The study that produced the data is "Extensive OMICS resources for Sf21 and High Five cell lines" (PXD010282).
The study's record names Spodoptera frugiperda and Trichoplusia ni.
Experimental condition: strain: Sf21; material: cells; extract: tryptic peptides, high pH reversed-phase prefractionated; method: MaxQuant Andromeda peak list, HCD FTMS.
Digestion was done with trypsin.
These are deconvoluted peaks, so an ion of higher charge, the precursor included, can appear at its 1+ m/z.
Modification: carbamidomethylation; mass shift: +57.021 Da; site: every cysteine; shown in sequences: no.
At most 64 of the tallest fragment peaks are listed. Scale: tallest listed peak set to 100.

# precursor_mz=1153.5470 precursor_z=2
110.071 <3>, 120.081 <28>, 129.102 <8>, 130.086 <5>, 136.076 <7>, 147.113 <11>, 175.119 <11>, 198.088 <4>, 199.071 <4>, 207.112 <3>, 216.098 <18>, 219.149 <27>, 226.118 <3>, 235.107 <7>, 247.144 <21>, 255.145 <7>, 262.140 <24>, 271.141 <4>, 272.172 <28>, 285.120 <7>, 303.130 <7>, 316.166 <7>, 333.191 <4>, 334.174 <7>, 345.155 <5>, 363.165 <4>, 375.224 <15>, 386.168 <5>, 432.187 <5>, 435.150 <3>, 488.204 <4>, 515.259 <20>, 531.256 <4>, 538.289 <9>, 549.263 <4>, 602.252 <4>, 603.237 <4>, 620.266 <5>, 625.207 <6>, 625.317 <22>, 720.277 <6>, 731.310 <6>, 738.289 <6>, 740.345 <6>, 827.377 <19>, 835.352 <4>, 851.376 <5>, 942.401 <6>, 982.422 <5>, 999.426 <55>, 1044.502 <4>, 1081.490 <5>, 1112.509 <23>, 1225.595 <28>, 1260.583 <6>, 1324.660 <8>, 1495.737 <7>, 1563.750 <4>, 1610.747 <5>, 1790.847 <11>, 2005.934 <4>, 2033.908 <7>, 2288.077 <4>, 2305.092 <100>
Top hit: VFSQSFDGNVLIGDSDSYIDK
Confidence: 0.99
Other contenders: none found
Chemical formula: C102H152N24O37; Calculated mass: 2305.0750 Da; Error: +1.9 ppm; Bond coverage: 17 of 20; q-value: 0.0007; Protein match: SFRICE_003126 (LOC118275545, A0A2H1WM93); Location: 72-92; Taxon: Spodoptera frugiperda; Measured neutral mass: 2305.079 Da; Order taken from the database: V1-F2, Q4-S5, G8-N9
Ions assigned: 120.08 is imm(F), 129.10 is y1-H2O, 130.09 is y1-NH3, 136.08 is imm(Y), 147.11 is y1, 198.09 is int SQ-H2O, 207.11 is int FS-CO, 216.10 is int SQ, 219.15 is a2, 235.11 is int FS, 247.14 is b2, 262.14 is y2, 271.14 is int GNV, 285.12 is int SQS-H2O, 303.13 is int SQS, 316.17 is b3-H2O, 334.17 is b3, 345.16 is int FSQ-H2O, 363.17 is int FSQ, 375.22 is y3, 386.17 is int DGNV, 531.26 is b5-H2O, 538.29 is y4, 549.26 is b5, 625.32 is y5, 740.35 is y6, 827.38 is y7, 942.40 is y8, 982.42 is b9, 999.43 is y9, 1081.49 is b10, 1112.51 is y10, 1225.60 is y11, 1324.66 is y12, 1495.74 is y14, 1610.75 is y15